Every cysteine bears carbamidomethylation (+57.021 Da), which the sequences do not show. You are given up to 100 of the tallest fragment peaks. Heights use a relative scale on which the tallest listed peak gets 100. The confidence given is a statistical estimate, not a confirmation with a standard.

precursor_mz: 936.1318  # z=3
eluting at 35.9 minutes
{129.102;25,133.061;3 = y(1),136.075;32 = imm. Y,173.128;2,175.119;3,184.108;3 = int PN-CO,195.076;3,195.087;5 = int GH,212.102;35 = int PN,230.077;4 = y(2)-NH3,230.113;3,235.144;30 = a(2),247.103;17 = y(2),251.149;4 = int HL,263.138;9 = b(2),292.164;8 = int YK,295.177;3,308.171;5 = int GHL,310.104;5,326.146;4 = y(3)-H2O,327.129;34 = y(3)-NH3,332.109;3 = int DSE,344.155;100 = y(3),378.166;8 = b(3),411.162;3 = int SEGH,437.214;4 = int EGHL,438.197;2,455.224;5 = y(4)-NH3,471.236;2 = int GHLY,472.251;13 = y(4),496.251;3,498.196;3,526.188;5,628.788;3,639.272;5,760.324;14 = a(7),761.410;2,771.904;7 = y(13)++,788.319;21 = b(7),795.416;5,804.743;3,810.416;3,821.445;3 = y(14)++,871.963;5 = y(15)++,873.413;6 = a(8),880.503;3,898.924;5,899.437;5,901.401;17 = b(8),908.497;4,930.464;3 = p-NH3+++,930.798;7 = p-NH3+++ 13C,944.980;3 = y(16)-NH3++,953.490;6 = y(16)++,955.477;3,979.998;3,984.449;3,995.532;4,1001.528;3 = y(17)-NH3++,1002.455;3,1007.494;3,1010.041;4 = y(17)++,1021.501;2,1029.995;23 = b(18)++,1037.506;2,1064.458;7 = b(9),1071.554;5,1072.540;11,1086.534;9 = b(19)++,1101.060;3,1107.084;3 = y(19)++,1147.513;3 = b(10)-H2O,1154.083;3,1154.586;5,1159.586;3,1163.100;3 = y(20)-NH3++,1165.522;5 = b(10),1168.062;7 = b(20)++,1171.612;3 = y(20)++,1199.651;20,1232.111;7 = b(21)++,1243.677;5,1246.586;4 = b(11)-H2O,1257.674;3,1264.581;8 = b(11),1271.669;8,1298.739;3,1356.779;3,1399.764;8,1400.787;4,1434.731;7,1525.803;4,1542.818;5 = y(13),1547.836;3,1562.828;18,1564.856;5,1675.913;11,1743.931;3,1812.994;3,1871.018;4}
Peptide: YVDSEGHLYTVPIREQGNIYKPNN (confidence 0.99)
Modified residues: none
Formula: C125H188N34O40
Calculated monoisotopic mass: 2805.3722 Da
Matched intensity: 67%
Backbone bonds with an ion: 15 of 23
Precursor neutral mass: 2805.374 Da
Residues whose order the peaks leave open: Y1-V2, G6-H7, P12-N18

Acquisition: The biological material was derived from Homo sapiens. Recorded for this sample: clinical group: histologically normal; time: fetal; material: heart; extract: basic reversed-phase peptide fractionation; method: basic reversed-phase fractionation, LTQ Orbitrap Elite; fraction: 03. MS/MS fragmentation: HCD.